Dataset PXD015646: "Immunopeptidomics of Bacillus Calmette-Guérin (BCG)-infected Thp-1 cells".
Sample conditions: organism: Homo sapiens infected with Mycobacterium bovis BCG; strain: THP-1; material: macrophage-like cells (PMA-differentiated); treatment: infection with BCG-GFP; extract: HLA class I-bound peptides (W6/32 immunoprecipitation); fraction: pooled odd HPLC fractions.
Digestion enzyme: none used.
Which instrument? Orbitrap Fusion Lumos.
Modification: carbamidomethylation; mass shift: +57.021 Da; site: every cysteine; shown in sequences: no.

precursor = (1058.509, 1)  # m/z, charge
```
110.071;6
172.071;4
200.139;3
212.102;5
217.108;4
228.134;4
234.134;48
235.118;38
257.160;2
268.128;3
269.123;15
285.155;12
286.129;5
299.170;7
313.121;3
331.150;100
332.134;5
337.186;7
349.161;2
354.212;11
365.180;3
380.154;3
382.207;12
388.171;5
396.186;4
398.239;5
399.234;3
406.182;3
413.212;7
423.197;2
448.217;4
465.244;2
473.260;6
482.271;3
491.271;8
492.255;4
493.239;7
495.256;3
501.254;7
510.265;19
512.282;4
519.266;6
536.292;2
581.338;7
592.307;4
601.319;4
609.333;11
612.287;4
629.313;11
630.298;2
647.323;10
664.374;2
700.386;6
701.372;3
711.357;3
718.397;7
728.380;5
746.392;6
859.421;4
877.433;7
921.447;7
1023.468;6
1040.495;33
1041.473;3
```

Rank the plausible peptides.
HPNGLQVMY, 99%

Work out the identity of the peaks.
* 313.121 = y2+
* 921.447 = y8+
* 235.118 = b2+
* 349.161 = b3+
* 406.182 = b4+
* 519.266 = b5+
* 647.323 = b6+
* 746.392 = b7+
* 877.433 = b8+
* 388.171 = b4-H2O+
* 501.254 = b5-H2O+
* 629.313 = b6-H2O+
* 630.298 = b6-NH3+
* 728.380 = b7-H2O+
* 859.421 = b8-H2O+
* 491.271 = a5+
* 718.397 = a7+
* 1040.495 = p-H2O+
* 1041.473 = p-NH3+
* 269.123 = internal-PNG
* 285.155 = internal-NGL
* 299.170 = internal-GLQ
* 382.207 = internal-PNGL
* 398.239 = internal-GLQV
* 413.212 = internal-NGLQ
* 510.265 = internal-PNGLQ
* 609.333 = internal-PNGLQV
* 110.071 = Imm-H

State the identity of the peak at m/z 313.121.
m/z 313.121 is assigned as y2+, that is, the last 2 residues (MY), charge 1+.

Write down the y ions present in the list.
y2 and y8.

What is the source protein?
Conserved oligomeric Golgi complex subunit 2 (COG2, Q14746, Homo sapiens), residues 268 to 276.